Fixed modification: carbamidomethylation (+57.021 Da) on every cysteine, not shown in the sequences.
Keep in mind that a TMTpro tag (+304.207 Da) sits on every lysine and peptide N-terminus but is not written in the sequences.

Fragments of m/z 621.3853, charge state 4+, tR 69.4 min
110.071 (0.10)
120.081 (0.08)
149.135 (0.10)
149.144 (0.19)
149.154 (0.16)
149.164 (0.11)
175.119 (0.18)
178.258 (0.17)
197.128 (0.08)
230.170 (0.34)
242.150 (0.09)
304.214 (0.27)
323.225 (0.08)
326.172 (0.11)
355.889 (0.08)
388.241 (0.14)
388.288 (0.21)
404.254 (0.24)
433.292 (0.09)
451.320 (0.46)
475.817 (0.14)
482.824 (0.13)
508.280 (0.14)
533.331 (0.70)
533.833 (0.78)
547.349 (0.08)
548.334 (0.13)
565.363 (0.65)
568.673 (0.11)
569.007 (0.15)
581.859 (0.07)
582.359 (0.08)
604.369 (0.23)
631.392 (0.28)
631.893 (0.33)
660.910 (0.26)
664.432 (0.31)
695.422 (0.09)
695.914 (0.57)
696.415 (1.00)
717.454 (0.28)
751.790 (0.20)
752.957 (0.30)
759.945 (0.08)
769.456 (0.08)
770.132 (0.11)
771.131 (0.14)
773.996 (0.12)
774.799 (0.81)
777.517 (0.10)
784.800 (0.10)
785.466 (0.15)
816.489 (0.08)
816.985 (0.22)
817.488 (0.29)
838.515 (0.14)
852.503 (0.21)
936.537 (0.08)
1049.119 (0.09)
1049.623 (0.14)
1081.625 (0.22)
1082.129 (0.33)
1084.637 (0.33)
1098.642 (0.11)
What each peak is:
mz,ion
175.119,y1+
304.214,y2++
404.254,y4++
936.537,y5+
1049.623,y6+
581.859,y7++
388.241,y7+++
695.422,y9++
759.945,y10++
433.292,b2++
482.824,b3++
547.349,b4++
604.369,b5++
660.910,b6++
717.454,b7++
773.996,b8++
838.515,b9++
770.132,b12+++
582.359,y7++ isotope
Sequence: QKVENLLLEAEKR
Posterior probability: 99%
Other candidates: none close
Molecular formula: C92[13C]21H195N23[15N]6O31
Calculated mass: 2481.5100 Da
Matched intensity: 20%
Backbone bonds with an ion: 10 of 12
Species: Mus musculus
Measured neutral mass: 2481.512 Da
Order not fixed by the main ion series: Q1-K2, A10-E11

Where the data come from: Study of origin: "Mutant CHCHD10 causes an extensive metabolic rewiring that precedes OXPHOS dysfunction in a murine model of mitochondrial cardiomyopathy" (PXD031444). The material is from Mus musculus. Proteolysis: trypsin. MS2 spectra: HCD, acquired on Orbitrap Fusion Lumos.